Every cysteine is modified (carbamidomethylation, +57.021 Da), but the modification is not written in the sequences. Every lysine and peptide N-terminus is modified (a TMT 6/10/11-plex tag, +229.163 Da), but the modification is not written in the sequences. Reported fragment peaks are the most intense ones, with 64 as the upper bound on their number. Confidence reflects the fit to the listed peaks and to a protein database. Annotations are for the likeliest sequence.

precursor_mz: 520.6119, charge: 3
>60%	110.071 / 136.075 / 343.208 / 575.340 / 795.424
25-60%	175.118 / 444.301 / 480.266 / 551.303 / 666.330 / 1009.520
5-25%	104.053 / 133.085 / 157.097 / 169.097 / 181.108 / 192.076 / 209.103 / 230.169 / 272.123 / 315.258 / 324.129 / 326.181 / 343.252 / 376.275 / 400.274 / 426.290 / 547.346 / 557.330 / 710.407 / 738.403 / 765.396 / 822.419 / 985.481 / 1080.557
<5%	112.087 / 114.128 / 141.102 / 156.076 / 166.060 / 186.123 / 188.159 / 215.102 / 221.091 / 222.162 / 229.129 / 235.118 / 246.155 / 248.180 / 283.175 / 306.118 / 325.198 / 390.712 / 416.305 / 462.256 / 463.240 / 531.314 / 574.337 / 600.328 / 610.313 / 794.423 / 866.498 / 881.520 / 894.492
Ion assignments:
mz,ion
343.21,y3
110.07,immonium H
136.08,immonium Y
575.34,b3
795.42,b5
666.33,y6
175.12,y1
444.30,b2
551.30,y5
480.27,y4
1009.52,b7
230.17,intact tag
738.40,b4
343.25,b1
326.18,y3-NH3
822.42,y8
209.10,internal AH
104.05,immonium M
547.35,a3
324.13,internal DAH
315.26,a1
1080.56,b8
157.10,internal GV
710.41,a4
169.10,internal PA
557.33,b3-H2O
181.11,internal AH-CO
426.29,b2-H2O
272.12,internal GVD
985.48,y9
765.40,y7
246.16,y2
235.12,internal HP
325.20,y3-H2O
894.49,b6
229.13,y2-NH3
221.09,internal YG
416.31,a2
112.09,immonium R-NH3
866.50,a6
215.10,internal VD
141.10,internal PA-CO
462.26,y4-H2O
463.24,y4-NH3
Interpretation: LTMYGVDAHPAR [99%]
Intensity explained: 92% | Protein match: FERM domain-containing protein (NEMVEDRAFT_v1g21807, A7SJJ3) | Position in protein: 167-178 | Precursor neutral mass: 1558.814 Da | Order not fixed by the main ion series: none

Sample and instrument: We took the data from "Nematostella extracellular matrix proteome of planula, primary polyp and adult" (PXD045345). Organism(s): Nematostella vectensis. Sample conditions: material: decellularized mesoglea (extracellular matrix). Enzyme used for proteolysis: trypsin. Recorded on Q Exactive.